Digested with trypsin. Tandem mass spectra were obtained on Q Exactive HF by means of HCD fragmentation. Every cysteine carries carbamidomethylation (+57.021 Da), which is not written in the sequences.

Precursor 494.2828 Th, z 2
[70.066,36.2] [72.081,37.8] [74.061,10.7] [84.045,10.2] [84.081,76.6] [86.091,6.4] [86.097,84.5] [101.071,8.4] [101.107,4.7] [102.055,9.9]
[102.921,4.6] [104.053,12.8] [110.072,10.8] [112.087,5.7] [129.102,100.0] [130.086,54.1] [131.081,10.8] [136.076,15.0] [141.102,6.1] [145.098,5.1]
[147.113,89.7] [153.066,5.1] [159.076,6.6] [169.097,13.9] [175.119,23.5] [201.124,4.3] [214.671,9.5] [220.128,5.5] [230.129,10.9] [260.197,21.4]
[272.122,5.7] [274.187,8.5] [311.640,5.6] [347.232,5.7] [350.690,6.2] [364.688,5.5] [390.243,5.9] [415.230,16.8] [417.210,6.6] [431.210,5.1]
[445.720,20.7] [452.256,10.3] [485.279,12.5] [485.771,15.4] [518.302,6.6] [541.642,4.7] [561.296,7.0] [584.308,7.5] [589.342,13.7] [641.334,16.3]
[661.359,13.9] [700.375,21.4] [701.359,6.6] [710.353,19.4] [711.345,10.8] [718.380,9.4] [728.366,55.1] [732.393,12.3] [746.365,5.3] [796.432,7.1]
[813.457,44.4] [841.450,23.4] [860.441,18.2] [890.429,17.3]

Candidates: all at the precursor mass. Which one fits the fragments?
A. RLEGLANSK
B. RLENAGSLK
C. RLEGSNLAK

Result: B, RLENAGSLK. Totals of matched b and y ions: 4 for A, 10 for B and 4 for C.

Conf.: 99%
Explained peaks: imm E-H2O (84.045); imm K-NH3 (84.081); imm L/I (86.097); imm K (101.107); imm E (102.055); imm R-NH3 (112.087); y1-H2O (129.102); y1-NH3 (130.086); y1 (147.113); internal SL (201.124); y2 (260.197); y3 (347.232); y7-H2O++ (350.690); b7++ (364.688); prec-H2O++ (485.279); prec-NH3++ (485.771); b5 (584.308); y6 (589.342); b6 (641.334); y7-H2O (700.375); y7-NH3 (701.359); b7-H2O (710.353); b7-NH3 (711.345); y7 (718.380); b7 (728.366); y8-H2O (813.457); b8 (841.450)